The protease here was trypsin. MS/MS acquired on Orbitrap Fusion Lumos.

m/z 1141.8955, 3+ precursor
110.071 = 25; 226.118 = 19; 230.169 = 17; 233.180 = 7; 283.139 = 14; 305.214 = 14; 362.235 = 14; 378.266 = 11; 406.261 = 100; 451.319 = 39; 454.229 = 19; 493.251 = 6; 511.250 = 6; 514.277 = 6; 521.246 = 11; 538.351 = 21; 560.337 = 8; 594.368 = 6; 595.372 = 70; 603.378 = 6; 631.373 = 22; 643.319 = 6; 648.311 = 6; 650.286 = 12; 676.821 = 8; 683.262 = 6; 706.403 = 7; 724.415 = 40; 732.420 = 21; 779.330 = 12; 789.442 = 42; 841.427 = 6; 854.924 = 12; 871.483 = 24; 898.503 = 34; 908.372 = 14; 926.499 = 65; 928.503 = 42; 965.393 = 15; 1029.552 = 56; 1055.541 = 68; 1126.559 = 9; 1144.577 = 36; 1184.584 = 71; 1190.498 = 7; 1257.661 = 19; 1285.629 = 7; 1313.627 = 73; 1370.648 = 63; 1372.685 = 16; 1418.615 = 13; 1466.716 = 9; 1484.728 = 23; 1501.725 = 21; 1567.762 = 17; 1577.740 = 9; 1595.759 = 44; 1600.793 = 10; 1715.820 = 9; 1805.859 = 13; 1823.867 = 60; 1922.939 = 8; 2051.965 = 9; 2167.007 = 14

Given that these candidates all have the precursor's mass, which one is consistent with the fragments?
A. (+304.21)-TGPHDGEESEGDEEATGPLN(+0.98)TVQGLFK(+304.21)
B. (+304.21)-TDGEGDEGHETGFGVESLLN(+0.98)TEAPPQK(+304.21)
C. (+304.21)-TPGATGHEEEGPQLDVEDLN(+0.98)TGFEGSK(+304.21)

Answer C: (+304.21)-TPGATGHEEEGPQLDVEDLN(+0.98)TGFEGSK(+304.21). b and y ions matched in the spectrum: 3 for A, 2 for B and 29 for C.

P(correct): 99%
Labelled peaks: 406.261 b1, 1313.627 b10, 1184.584 b9, 595.372 y3, 1055.541 b8, 926.499 b7, 1370.648 b11, 1823.867 b15, 1029.552 y7, 1595.759 b13, 928.503 y6, 789.442 b6, 724.415 y4, 451.319 y1, 1144.577 y8, 898.503 a7, 110.071 imm H, 871.483 y5, 631.373 b4, 1501.725 y11, 538.351 y2, 732.420 b5, 1257.661 y9, 226.118 internal-PQ, 454.229 internal-PQLD, 1567.762 a13, 1372.685 y10, 2167.007 b18, 283.139 internal-GPQ, 305.214 cleaved tag, 1805.859 b15-H2O, 854.924 b14²⁺, 521.246 internal-PGATGH, 378.266 a1, 1600.793 y12, 1577.740 b13-H2O, 1126.559 y8-H2O, 1715.820 y13, 2051.965 b17, 676.821 b11-H2O²⁺, 560.337 b3, 1922.939 b16, 1285.629 a10, 706.403 y4-H2O, 603.378 a4, 648.311 b10-H2O²⁺